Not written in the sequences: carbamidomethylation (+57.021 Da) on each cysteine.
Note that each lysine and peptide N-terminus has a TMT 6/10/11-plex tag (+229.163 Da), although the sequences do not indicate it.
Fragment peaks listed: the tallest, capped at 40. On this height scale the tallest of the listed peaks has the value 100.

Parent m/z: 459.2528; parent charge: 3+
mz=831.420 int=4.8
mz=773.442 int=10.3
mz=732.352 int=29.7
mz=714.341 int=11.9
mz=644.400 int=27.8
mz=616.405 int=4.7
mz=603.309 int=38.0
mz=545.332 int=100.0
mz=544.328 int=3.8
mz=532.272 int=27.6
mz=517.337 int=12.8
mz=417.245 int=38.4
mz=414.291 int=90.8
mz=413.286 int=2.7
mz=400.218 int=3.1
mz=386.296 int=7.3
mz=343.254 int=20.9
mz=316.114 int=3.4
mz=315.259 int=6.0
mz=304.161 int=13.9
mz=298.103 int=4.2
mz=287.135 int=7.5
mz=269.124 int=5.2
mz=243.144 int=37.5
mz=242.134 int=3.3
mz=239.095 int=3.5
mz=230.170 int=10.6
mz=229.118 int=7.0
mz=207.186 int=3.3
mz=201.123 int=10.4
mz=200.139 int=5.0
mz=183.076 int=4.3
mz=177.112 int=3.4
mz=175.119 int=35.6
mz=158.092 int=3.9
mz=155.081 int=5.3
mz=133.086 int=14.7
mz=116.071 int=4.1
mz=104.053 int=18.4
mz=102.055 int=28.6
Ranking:
1. LAMVEADLER - 99%
Mods: only the fixed ones
Monoisotopic mass: 1374.7380 Da
Explained intensity: 86%
Backbone bonds with an ion: 9 of 9
From protein: Tropomyosin (A4URH3)
Observed mass: 1374.737 Da
Marked peaks: y1 at 175.119, y2 at 304.161, y3 at 417.245, y4 at 532.272, y5 at 603.309, y6 at 732.352, y7 at 831.420, b1 at 343.254, b2 at 414.291, b3 at 545.332, b4 at 644.400, b5 at 773.442, y1-NH3 at 158.092, y2-NH3 at 287.135, y3-NH3 at 400.218, y6-H2O at 714.341, a1 at 315.259, a2 at 386.296, a3 at 517.337, a4 at 616.405, internal VE-CO at 201.123, internal VE at 229.118, internal EAD-H2O at 298.103, internal EAD at 316.114, immonium E at 102.055, immonium M at 104.053, cleaved tag at 230.170

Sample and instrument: Organism of origin: Eriocheir sinensis. Androgenic glands ground in liquid nitrogen, sonicated in lysis buffer, proteins digested; peptides likely fractionated and analysed by LC-MS/MS on a Q Exactive HF. Recorded for this sample: material: androgenic gland. Proteolytic enzyme: trypsin. Instrument and fragmentation method: Q Exactive HF, HCD.